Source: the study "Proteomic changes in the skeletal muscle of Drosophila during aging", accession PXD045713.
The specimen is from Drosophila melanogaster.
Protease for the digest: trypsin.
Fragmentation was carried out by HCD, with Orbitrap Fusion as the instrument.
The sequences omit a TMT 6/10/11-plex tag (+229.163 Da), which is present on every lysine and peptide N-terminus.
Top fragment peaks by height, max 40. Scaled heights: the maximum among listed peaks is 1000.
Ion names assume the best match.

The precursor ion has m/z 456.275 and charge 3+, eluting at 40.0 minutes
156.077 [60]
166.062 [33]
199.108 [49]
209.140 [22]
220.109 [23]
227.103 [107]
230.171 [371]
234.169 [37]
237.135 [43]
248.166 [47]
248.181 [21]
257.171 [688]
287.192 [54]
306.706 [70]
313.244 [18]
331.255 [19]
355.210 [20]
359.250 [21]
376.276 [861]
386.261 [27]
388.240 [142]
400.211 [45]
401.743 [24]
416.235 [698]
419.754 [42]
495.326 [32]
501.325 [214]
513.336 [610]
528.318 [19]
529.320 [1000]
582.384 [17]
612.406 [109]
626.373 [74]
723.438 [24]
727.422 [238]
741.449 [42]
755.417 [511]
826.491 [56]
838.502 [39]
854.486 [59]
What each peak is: {"376.276": "y1", "513.336": "y2", "257.171": "y2++", "612.406": "y3", "306.706": "y3++", "741.449": "y4", "838.502": "y5", "419.754": "y5++", "287.192": "b1", "416.235": "b2", "529.320": "b3", "626.373": "b4", "755.417": "b5", "854.486": "b6", "359.250": "y1-NH3", "495.326": "y2-H2O", "723.438": "y4-H2O", "388.240": "a2", "501.325": "a3", "727.422": "a5", "826.491": "a6", "199.108": "PE-CO internal", "209.140": "VH-CO internal", "227.103": "PE internal", "237.135": "VH internal", "230.171": "tag ion"}
Peptide: GELPEVHK [0.99]
PTMs: only the fixed ones; Molecular formula: C56[13C]8H105N13[15N]2O17; Calculated mass: 1365.8022 Da; Backbone bonds with an ion: 7 of 7; Species: Drosophila melanogaster; Measured neutral mass: 1365.803 Da; Order not shown by the fragments: none